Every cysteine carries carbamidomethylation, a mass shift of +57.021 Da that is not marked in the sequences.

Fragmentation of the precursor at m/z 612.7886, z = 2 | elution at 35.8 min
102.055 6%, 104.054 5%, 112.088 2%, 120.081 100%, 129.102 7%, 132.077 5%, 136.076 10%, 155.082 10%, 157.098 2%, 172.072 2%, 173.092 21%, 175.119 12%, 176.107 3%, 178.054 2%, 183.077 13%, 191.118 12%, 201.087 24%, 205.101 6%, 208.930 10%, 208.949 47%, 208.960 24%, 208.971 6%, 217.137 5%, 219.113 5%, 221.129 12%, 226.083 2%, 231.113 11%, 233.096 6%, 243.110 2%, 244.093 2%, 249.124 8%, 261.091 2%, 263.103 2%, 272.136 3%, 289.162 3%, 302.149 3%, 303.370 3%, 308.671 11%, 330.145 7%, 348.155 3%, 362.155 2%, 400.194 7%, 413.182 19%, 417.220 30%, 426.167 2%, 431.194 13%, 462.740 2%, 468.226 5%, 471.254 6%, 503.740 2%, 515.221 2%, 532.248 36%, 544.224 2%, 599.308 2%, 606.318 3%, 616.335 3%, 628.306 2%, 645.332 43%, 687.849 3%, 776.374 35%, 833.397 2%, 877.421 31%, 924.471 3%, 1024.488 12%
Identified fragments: 175.12 y1 +R, 289.16 y2 +N, 417.22 y3 +Q, 532.25 y4 +D, 645.33 y5 +I, 776.37 y6 +M, 877.42 y7 +T, 1024.49 y8 +F, 201.09 b2 +EA, 348.16 b3 +F, 272.14 y2-NH3, 400.19 y3-NH3, 515.22 y4-NH3, 628.31 y5-NH3, 503.74 y8-H2O^2+, 183.08 b2-H2O, 330.15 b3-H2O, 431.19 b4-H2O, 102.06 a1, 173.09 a2, 191.12 internal-AF-CO, 205.10 internal-TM-CO, 219.11 internal-AF, 221.13 internal-FT-CO, 231.11 internal-FT-H2O, 233.10 internal-TM, 243.11 internal-QN, 244.09 internal-DQ, 249.12 internal-FT, 104.05 imm. M, 112.09 imm. R-NH3, 120.08 imm. F
Suggested sequence: EAFTMIDQNR [99%]
PTMs: none
Calculated monoisotopic mass: 1223.5605 Da
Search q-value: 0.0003
Neutral mass: 1223.563 Da

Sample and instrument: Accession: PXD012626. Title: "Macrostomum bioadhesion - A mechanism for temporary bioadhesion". Sample: Macrostomum lignano. Sample details: strain: DV1; material: tail tissue; extract: deglycosylated. Proteins were proteolysed with trypsin. Acquisition details: instrument Q Exactive, fragmentation HCD.